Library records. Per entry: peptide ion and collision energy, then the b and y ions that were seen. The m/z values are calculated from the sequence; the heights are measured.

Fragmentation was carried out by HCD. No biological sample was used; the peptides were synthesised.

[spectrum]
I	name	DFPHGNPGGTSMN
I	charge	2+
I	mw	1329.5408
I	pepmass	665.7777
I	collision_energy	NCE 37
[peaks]
[133.061,1.00] [y1]
[263.103,0.10] [b2]
[264.101,0.30] [y2]
[351.133,0.04] [y3]
[360.155,0.04] [b3]
[383.169,0.04] [b7 2+]
[411.680,0.19] [b8 2+]
[440.191,0.10] [b9 2+]
[452.181,0.01] [y4]
[490.715,0.04] [b10 2+]
[497.214,0.15] [b4]
[509.202,0.01] [y5]
[554.236,0.20] [b5]
[566.224,0.01] [y6]
[663.277,0.09] [y7]
[668.279,0.63] [b6]
[765.331,0.04] [b7]
[822.353,0.11] [b8]
[879.374,0.14] [b9]
[980.422,0.05] [b10]
[1067.454,0.06] [b11]
[1068.453,0.04] [y11]

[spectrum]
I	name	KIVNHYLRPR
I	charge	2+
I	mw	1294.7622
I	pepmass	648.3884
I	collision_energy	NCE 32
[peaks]
[175.119,0.41] [y1]
[242.186,0.24] [b2]
[272.172,0.53] [y2]
[341.255,0.13] [b3]
[421.243,0.16] [y6 2+]
[428.273,0.16] [y3]
[478.265,0.23] [y7 2+]
[527.799,1.00] [y8 2+]
[541.357,0.18] [y4]
[584.341,0.44] [y9 2+]
[592.357,0.18] [b5]
[704.420,0.49] [y5]
[755.420,0.10] [b6]
[841.479,0.38] [y6]
[955.522,0.41] [y7]
[1024.605,0.27] [b8]
[1054.590,1.00] [y8]
[1167.675,0.08] [y9]

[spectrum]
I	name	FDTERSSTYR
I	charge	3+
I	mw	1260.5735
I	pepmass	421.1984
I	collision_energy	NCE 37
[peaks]
[175.119,0.52] [y1]
[263.103,0.07] [b2]
[325.151,0.01] [b5 2+]
[338.182,0.10] [y2]
[385.201,0.23] [y6 2+]
[439.230,0.10] [y3]
[449.723,0.12] [y7 2+]
[462.707,0.01] [b8 2+]
[500.246,1.00] [y8 2+]
[526.262,0.18] [y4]
[557.760,0.88] [y9 2+]
[613.294,0.48] [y5]

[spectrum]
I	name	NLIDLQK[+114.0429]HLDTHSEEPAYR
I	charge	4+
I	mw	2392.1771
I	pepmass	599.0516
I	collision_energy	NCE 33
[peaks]
[175.119,0.14] [y1]
[228.134,0.47] [b2]
[253.640,0.09] [y4 2+]
[338.182,0.03] [y2]
[341.218,0.11] [b3]
[409.219,0.04] [y3]
[470.267,0.05] [b7 2+]
[485.560,0.02] [y12 3+]
[494.728,0.23] [y8 2+]
[506.272,0.76] [y4]
[545.252,0.60] [y9 2+]
[566.273,0.06] [y13 3+]
[602.765,0.14] [y10 2+]
[608.959,0.08] [y14 3+]
[635.315,0.37] [y5]
[646.654,0.41] [y15 3+]
[659.307,0.22] [y11 2+]
[684.996,0.89] [y16 3+]
[686.008,0.04] [b17 3+]
[722.691,0.83] [y17 3+]
[727.837,0.59] [y12 2+]
[760.385,0.09] [y18 3+]
[764.357,0.35] [y6]
[848.906,0.40] [y13 2+]
[851.389,1.00] [y7]
[912.935,0.11] [y14 2+]
[969.477,0.13] [y15 2+]
[988.448,0.08] [y8]
[1026.990,0.21] [y16 2+]
[1089.496,0.14] [y9]
[1204.523,0.13] [y10]
[1317.607,0.05] [y11]
[1454.666,0.03] [y12]

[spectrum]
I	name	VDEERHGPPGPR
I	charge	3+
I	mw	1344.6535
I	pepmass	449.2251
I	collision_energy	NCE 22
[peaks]
[412.188,0.14] [b7 2+]
[426.246,0.29] [y4]
[566.286,0.57] [y10 2+]
[623.800,1.00] [y11 2+]

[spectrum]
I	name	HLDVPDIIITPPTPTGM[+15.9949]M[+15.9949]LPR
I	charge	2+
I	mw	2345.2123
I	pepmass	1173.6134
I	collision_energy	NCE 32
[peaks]
[175.119,0.03] [y1]
[251.150,0.44] [b2]
[272.172,0.05] [y2]
[366.177,0.54] [b3]
[465.246,1.00] [b4]
[677.325,0.14] [b6]
[790.409,0.33] [b7]
[903.493,0.32] [b8]
[1016.578,0.22] [b9]
[1117.625,0.37] [b10]
[1229.602,0.69] [y11]
[1330.649,0.18] [y12]
[1443.733,0.19] [y13]
[1881.981,0.06] [y17]

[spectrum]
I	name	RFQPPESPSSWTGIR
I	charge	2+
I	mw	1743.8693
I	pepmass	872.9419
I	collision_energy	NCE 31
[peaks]
[175.119,1.00] [y1]
[432.235,1.00] [b3]
[755.383,1.00] [b6]
[990.500,1.00] [y9]

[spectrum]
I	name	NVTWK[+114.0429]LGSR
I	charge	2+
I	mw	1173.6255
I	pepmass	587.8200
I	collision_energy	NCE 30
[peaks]
[175.119,0.04] [y1]
[214.119,0.29] [b2]
[262.151,0.04] [y2]
[315.166,0.11] [b3]
[319.172,0.19] [y3]
[430.741,0.09] [y6 2+]
[432.257,0.24] [y4]
[481.264,0.23] [y7 2+]
[530.799,0.10] [y8 2+]
[674.394,0.34] [y5]
[743.383,0.02] [b5]
[856.468,0.01] [b6]
[860.474,0.40] [y6]
[961.521,1.00] [y7]
[1060.590,0.01] [y8]

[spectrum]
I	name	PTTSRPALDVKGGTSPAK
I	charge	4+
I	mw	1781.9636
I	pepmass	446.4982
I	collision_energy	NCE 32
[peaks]
[147.113,0.35] [y1]
[199.108,0.16] [b2]
[218.150,0.07] [y2]
[272.148,0.03] [b5 2+]
[300.155,0.06] [b3]
[315.203,0.27] [y3]
[356.193,0.03] [b7 2+]
[373.214,0.27] [y8 2+]
[402.235,0.07] [y4]
[412.735,0.04] [b8 2+]
[414.235,0.03] [y13 3+]
[422.748,0.37] [y9 2+]
[470.248,0.37] [b9 2+]
[480.261,0.07] [y10 2+]
[490.263,0.03] [b15 3+]
[495.279,0.04] [y15 3+]
[503.282,0.03] [y5]
[519.783,0.03] [b10 2+]
[522.614,0.02] [b16 3+]
[528.962,0.17] [y16 3+]
[536.803,0.02] [y11 2+]
[543.289,0.04] [b5]
[546.293,0.02] [b17 3+]
[560.304,0.09] [y6]
[562.644,0.30] [y17 3+]
[572.322,0.02] [y12 2+]
[617.325,1.00] [y7]
[620.848,0.06] [y13 2+]
[640.341,0.08] [b6]
[691.375,0.01] [b14 2+]
[711.378,0.04] [b7]
[734.891,0.03] [b15 2+]
[745.420,0.11] [y8]
[939.489,0.15] [b9]
[959.516,0.03] [y10]
[1038.558,0.03] [b10]

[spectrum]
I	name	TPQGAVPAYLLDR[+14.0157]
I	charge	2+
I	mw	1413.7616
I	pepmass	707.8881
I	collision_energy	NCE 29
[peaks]
[189.135,0.08] [y1]
[199.108,0.06] [b2]
[327.166,0.03] [b3]
[384.188,0.05] [b4]
[417.246,0.02] [y3]
[431.245,0.06] [y7 2+]
[455.225,0.16] [b5]
[530.330,0.02] [y4]
[554.293,0.20] [b6]
[608.838,0.02] [y11 2+]
[657.364,0.23] [y12 2+]
[693.393,0.02] [y5]
[764.430,0.03] [y6]
[861.483,1.00] [y7]
[960.551,0.18] [y8]
[1031.588,0.07] [y9]
[1088.610,0.30] [y10]
[1216.668,0.13] [y11]

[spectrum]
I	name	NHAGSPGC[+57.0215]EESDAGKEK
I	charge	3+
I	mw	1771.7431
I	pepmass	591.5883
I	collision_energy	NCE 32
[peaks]
[147.113,0.11] [y1]
[252.109,0.80] [b2]
[266.658,0.14] [y5 2+]
[276.155,0.13] [y2]
[282.630,0.12] [b6 2+]
[311.141,0.21] [b7 2+]
[323.146,0.33] [b3]
[367.688,0.20] [y7 2+]
[380.168,0.08] [b4]
[391.156,0.11] [b8 2+]
[404.250,0.06] [y3]
[455.677,0.15] [b9 2+]
[461.272,0.27] [y4]
[467.200,0.82] [b5]
[496.730,0.07] [y9 2+]
[520.199,0.09] [b10 2+]
[532.309,0.48] [y5]
[563.715,0.01] [b11 2+]
[576.745,0.22] [y10 2+]
[605.256,0.07] [y11 2+]
[621.274,0.73] [b7]
[647.336,0.41] [y6]
[653.783,0.99] [y12 2+]
[697.299,0.12] [y13 2+]
[725.809,0.30] [y14 2+]
[734.368,1.00] [y7]
[761.328,0.52] [y15 2+]
[781.305,0.35] [b8]
[813.826,0.04] [b16 2+]
[863.411,0.71] [y8]
[910.347,0.26] [b9]
[992.453,0.50] [y9]
[1039.390,0.09] [b10]
[1152.484,0.08] [y10]
[1209.505,0.08] [y11]
[1306.558,0.02] [y12]